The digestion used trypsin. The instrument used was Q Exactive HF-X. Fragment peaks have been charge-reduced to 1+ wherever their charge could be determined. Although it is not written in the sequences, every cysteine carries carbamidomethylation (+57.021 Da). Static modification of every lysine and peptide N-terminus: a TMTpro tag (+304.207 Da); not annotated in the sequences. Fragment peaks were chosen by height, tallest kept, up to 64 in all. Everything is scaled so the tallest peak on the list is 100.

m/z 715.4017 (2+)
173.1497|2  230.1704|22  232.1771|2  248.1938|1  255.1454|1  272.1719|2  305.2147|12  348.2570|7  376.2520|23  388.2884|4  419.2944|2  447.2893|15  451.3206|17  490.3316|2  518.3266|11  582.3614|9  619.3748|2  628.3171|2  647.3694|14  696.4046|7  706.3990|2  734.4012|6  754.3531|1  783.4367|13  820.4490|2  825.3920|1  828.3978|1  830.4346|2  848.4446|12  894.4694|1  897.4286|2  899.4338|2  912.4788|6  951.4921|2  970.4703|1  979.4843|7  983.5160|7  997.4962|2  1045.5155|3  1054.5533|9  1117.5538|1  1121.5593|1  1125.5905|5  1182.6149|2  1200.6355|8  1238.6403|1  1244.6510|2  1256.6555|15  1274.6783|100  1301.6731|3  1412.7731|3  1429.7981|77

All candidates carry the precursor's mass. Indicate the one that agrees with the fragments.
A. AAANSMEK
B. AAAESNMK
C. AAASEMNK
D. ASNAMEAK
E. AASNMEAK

Option B, AAAESNMK. Matches among the b and y ions: 8 for A, 14 for B, 10 for C, 4 for D and 6 for E.

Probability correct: 99%
Annotated peaks: 1429.80 = p; 376.25 = b1; 451.32 = y1; 447.29 = b2; 647.37 = b4; 783.44 = y4; 848.44 = b6; 305.21 = tag ion; 518.33 = b3; 1054.55 = y7; 582.36 = y2; 979.48 = b7; 348.26 = a1; 696.40 = y3; 983.52 = y6; 912.48 = y5; 734.40 = b5; 619.37 = a4; 419.29 = a2; 706.40 = p-18^2; 951.49 = a7; 490.33 = a3; 830.43 = b6-18; 820.45 = a6; 894.47 = y5-18